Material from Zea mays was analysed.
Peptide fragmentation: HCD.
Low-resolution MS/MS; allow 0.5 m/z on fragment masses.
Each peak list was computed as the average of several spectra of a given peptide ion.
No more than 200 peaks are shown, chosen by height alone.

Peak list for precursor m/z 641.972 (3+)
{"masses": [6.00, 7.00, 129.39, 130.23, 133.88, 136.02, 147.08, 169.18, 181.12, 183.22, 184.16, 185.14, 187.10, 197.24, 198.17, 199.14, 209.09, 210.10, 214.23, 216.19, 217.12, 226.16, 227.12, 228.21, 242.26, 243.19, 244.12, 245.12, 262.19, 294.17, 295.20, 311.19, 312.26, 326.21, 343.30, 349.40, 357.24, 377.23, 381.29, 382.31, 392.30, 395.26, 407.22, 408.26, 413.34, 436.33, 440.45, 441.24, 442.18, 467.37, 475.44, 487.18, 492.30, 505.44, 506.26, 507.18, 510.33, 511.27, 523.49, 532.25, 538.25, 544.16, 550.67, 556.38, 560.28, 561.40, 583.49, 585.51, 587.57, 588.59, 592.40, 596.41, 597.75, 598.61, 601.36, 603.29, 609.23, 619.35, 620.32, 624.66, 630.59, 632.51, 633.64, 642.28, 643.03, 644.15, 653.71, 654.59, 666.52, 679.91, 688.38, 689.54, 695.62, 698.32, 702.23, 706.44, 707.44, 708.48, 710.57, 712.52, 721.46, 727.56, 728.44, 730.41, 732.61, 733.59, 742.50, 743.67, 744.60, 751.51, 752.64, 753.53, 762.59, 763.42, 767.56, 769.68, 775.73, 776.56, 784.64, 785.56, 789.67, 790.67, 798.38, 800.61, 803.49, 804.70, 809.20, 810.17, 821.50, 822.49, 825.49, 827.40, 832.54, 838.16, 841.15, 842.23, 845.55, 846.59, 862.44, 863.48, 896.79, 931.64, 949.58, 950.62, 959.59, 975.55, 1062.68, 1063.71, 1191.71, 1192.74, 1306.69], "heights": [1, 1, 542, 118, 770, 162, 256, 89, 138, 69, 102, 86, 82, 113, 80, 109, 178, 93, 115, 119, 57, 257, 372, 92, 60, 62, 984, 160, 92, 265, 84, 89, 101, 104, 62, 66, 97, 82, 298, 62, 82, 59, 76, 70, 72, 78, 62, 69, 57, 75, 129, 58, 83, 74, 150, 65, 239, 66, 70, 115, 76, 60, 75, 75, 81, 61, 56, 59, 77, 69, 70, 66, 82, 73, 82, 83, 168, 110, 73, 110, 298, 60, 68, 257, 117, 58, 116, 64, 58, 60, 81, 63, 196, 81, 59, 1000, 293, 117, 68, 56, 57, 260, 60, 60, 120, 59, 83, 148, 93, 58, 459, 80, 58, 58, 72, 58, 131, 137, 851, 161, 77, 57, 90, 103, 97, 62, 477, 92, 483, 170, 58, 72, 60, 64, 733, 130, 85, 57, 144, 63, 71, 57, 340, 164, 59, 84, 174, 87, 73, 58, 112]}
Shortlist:
1. DQINM[Oxidation]DEIKDPVESFK (prob. 99%)
Elemental formula: C82H130N20O31S
Fragment assignments: 706.44 [y6+]; 244.12 [b2+]; 784.64 [y13++]; 841.15 [y14++]; 821.50 [y7+]; 227.12 [b2-NH3+]; 949.58 [y8+]; 381.29 [y3+]; 707.44 [y6+ M+1]; 294.17 [y2+]; 727.56 [y12++]; 226.16 [b2-H2O+]; 147.08 [y1+]; 510.33 [y4+]; 1062.68 [y9+]; 822.49 [y7+ M+1]; 950.62 [y8+ M+1]; 862.44 [b7+]; 475.44 [y8++]; 216.19 [a2+]; 1306.69 [y11+]; 357.24 [b3+]; 803.49 [y7-H2O+]; 1063.71 [y9+ M+1]; 975.55 [b8+]; 492.30 [y4-H2O+]; 688.38 [y6-H2O+]; 1191.71 [y10+]; 592.40 [y5-NH3+]; 596.41 [y10++]; 511.27 [y4+ M+1]; 863.48 [b7+ M+1]; 382.31 [y3+ M+1]; 1192.74 [y10+ M+1]